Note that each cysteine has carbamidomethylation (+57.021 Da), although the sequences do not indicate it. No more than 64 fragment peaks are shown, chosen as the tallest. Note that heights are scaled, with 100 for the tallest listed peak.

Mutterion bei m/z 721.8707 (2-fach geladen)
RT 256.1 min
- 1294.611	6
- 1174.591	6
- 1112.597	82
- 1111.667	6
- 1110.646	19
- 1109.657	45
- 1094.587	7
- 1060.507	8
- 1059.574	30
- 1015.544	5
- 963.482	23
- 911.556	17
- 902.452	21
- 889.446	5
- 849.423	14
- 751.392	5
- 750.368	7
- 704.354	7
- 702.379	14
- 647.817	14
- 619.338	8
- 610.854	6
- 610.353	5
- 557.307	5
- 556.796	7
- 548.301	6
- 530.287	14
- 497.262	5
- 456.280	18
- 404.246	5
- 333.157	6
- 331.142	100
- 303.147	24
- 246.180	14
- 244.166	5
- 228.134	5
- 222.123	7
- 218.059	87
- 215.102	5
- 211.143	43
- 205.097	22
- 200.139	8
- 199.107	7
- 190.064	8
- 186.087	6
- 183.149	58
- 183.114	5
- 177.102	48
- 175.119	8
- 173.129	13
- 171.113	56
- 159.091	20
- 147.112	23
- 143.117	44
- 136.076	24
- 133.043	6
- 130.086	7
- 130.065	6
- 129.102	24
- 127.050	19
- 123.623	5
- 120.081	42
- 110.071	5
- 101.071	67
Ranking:
1. CGLPISTYFSAVK [99%]
Monoisotopic mass: 1441.7275 Da; Mass error: -0.5 ppm; Matched intensity: 39%; Cleavages seen: 7 of 12; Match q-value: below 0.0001; Source protein: Probable glycerol kinase (TRIADDRAFT_20207, B3RIG4); Order not fixed by the main ion series: C1-G2, S6-F9, S10-A11
Fragment ions:
y1	147.112
y2	246.180
y4	404.246
y8	902.452
y9	1015.544
y10	1112.597
y10^2	556.796
b2	218.059
b3	331.142
y1-18	129.102
y1-17	130.086
y10-18	1094.587
a1	133.043
a2	190.064
a3	303.147
Imm-F	120.081
Imm-Y	136.076

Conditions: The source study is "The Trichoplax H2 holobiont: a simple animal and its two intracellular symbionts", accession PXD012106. This sample is of Trichoplax sp. H2 origin. Recorded for this sample: material: whole animals. Protease for the digest: trypsin. Instrument: Q Exactive; fragmentation: HCD.